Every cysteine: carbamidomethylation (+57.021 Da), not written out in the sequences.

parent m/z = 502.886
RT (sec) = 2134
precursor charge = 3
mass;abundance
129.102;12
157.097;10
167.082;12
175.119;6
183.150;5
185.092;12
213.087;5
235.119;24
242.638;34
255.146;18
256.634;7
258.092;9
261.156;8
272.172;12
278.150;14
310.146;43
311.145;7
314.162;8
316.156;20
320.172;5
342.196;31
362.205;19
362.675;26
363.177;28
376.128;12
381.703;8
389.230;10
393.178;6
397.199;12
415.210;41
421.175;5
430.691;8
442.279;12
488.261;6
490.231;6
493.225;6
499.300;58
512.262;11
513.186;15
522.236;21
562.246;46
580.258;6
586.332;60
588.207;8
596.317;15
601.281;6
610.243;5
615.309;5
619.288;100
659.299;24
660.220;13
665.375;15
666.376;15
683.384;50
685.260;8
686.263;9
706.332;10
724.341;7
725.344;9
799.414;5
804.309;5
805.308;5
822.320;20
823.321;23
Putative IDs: {"EMLHS[+79.9663]PLPCTGGK": 0.90}
Modifications: phosphorylation on S5
Formula: C60H100N17O22PS2
Theoretical neutral mass: 1505.6408 Da
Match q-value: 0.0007
From protein: NAD(+) hydrolase SARM1 (Sarm1, Q6PDS3)
Residues: 544-556
Measured neutral mass: 1505.636 Da
Residues whose order the peaks leave open: E1-L7, G11-K13
Ions assigned: y3 = 261.156; y4 = 362.205; y5 = 522.236; y6 = 619.288; y6++ = 310.146; y1-H2O = 129.102; y6-H2O = 601.281; b4-H2O = 493.225; b5-H3PO4 = 580.258; b5-H2O = 660.220; int CTGG = 376.128

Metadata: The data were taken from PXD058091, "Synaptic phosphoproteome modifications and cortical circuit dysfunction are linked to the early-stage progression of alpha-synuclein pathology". The material is from Mus musculus. The sample: strain: C57; material: sensorimotor cortex homogenate; treatment: monomeric alpha-synuclein (control); time: 3 months post-injection; extract: phosphopeptide enrichment (PolyMAC). Proteolysis: trypsin. The fragmentation method was HCD, and the measurements were made on Orbitrap Fusion Lumos.